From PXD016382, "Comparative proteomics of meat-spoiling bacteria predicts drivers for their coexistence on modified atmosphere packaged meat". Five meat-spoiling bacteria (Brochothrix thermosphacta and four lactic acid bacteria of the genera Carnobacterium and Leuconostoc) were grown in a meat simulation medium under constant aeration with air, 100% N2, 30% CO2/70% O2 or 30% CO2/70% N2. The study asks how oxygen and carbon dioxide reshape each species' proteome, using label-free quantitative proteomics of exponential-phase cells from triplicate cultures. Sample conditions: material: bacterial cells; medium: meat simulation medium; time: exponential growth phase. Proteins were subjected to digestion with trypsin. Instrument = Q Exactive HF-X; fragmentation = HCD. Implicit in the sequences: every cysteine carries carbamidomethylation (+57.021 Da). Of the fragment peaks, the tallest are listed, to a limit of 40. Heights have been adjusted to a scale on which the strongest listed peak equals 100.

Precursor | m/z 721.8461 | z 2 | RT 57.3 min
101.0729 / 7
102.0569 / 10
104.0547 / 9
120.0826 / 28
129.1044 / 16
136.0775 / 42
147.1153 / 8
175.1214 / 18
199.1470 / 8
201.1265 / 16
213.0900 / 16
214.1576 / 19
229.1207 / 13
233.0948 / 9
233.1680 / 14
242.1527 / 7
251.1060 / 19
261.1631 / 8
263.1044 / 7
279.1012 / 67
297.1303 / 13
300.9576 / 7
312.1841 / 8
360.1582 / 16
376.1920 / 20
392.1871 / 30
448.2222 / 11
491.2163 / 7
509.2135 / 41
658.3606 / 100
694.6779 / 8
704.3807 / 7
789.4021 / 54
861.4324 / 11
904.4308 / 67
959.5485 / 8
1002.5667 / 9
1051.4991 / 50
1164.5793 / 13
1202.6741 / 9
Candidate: YDLFDMPISGER - 99%
Modifications: none | Precursor mass error: +15.8 ppm | Bond coverage: 7 of 11 | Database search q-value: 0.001 | Measured neutral mass: 1441.678 Da
Peak annotations:
101.0729 / 7 n/a
102.0569 / 10 E immonium
104.0547 / 9 M immonium
120.0826 / 28 F immonium
129.1044 / 16 n/a
136.0775 / 42 Y immonium
147.1153 / 8 n/a
175.1214 / 18 y1
199.1470 / 8 n/a
201.1265 / 16 int IS
213.0900 / 16 n/a
214.1576 / 19 n/a
229.1207 / 13 int DL
233.0948 / 9 n/a
233.1680 / 14 int LF-CO
242.1527 / 7 n/a
251.1060 / 19 a2
261.1631 / 8 int LF
263.1044 / 7 int FD
279.1012 / 67 b2
297.1303 / 13 n/a
300.9576 / 7 n/a
312.1841 / 8 n/a
360.1582 / 16 n/a
376.1920 / 20 int DLF
392.1871 / 30 b3
448.2222 / 11 y4
491.2163 / 7 int DLFD
509.2135 / 41 n/a
658.3606 / 100 y6
694.6779 / 8 n/a
704.3807 / 7 n/a
789.4021 / 54 y7
861.4324 / 11 n/a
904.4308 / 67 y8
959.5485 / 8 n/a
1002.5667 / 9 n/a
1051.4991 / 50 y9
1164.5793 / 13 y10
1202.6741 / 9 n/a